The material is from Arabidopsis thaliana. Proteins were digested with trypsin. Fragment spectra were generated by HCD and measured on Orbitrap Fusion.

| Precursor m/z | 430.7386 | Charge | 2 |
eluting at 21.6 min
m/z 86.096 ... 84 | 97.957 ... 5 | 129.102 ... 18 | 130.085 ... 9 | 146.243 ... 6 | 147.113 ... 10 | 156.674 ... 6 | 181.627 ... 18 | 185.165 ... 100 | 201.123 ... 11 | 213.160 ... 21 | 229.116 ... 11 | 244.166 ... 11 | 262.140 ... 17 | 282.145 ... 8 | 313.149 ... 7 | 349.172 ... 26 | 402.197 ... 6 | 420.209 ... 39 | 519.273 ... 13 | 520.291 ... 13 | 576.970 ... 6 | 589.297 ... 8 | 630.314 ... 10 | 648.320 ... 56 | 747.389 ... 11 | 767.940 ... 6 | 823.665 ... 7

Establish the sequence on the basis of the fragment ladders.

The 2+ precursor ion, m/z 430.7386, has neutral mass 859.463 Da.

y ladder as read from the C-terminus, with water plus a proton (19.018) as the base:
y1 147.113: +128.095 = K
y2 262.140: +115.027 = D
y3 349.172: +87.032 = S
y4 420.209: +71.037 = A
y5 519.273: +99.064 = V
y6 648.320: +129.047 = E
y7 747.389: +99.069 = V
MH+ exceeds the last y ion by 113.08, corresponding to L/I

Peptide match LVEVASDK; calc. mass 859.465 Da. These steps cannot tell L from I.

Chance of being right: 99%
Peak identities:
- 86.096: imm. L/I
- 129.102: y1-H2O+
- 130.085: y1-NH3+
- 147.113: y1+
- 185.165: a2+
- 213.160: b2+
- 262.140: y2+
- 349.172: y3+
- 402.197: y4-H2O+
- 420.209: y4+
- 519.273: y5+
- 630.314: y6-H2O+
- 648.320: y6+
- 747.389: y7+